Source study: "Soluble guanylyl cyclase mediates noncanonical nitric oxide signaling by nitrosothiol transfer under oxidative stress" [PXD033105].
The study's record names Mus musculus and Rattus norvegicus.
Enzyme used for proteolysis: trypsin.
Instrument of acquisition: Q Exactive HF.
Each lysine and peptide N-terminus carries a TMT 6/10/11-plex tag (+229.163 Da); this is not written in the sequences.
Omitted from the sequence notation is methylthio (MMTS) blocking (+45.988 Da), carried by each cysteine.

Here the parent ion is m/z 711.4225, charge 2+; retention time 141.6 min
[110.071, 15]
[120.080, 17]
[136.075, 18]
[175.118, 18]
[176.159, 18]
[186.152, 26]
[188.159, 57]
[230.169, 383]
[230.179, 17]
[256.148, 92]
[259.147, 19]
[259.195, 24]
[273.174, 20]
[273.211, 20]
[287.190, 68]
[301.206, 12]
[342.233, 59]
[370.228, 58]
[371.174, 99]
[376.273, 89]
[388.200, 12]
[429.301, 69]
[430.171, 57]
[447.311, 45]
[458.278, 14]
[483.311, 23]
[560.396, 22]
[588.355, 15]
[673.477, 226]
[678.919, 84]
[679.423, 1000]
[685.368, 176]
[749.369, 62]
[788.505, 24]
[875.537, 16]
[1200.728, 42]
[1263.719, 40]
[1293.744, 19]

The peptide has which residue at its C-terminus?
Lysine, K.

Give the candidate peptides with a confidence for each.
1) GM[+15.9949]ISDLLAK 99%

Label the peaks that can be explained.
230.169  tag ion
259.195  a1
287.190  b1
370.228  b2-64
376.273  y1
429.301  y2-18
447.311  y2
483.311  b3-64
560.396  y3
673.477  y4
679.423  prec-64^2
685.368  b5-64
749.369  b5
788.505  y5
875.537  y6

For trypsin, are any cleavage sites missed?
It has none.